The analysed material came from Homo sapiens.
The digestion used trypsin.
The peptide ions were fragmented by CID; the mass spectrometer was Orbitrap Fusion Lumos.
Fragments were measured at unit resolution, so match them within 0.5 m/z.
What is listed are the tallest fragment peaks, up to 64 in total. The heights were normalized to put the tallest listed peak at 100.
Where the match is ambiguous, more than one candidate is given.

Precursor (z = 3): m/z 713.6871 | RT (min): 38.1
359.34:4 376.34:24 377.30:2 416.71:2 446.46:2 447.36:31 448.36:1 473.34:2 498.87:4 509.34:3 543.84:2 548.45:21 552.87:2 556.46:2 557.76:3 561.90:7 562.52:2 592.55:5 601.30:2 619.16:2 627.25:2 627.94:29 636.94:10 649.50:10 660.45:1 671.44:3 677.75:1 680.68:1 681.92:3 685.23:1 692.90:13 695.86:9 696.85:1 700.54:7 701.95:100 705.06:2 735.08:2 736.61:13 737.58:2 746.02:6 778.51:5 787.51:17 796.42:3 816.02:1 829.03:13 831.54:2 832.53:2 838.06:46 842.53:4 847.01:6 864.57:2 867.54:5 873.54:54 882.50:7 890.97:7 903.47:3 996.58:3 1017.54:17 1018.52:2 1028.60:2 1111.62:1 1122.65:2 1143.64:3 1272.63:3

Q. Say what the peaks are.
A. 376.34 (y1 +K(tmt)) | 447.36 (y2 +A) | 548.45 (y3 +T) | 649.50 (y4 +T) | 736.61 (y5 +S) | 867.54 (y6 +M) | 1122.65 (y9 +PSA) | 561.90 (y9++) | 890.97 (y15++) | 473.34 (b2 +(tmt)-EN) | 832.53 (b5 +PDM(ox)) | 903.47 (b6 +A) | 1017.54 (b7 +N) | 557.76 (b8++ +P) | 601.30 (b9++ +S) | 1272.63 (b10 +A) | 636.94 (b10++) | 701.95 (b11++ +M) | 746.02 (b12++ +S) | 796.42 (b13++ +T) | 847.01 (b14++ +T) | 552.87 (y9-H2O++) | 627.94 (b10-H2O++) | 787.51 (b13-H2O++) | 838.06 (b14-H2O++) | 873.54 (b15-H2O++) | 377.30 (y1 isotope) | 448.36 (y2 isotope) | 737.58 (y5 isotope) | 1018.52 (b7 isotope)

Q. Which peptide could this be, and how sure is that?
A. (tmt)-ENPDM(ox)ANPSAMSTTAK(tmt)
Reliability: confident

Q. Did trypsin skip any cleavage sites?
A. The peptide contains none.

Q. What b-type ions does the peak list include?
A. b2, b5, b6, b7, b8, b9, b10, b11, b12, b13 and b14.

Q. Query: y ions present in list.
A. y1, y2, y3, y4, y5, y6, y9 and y15.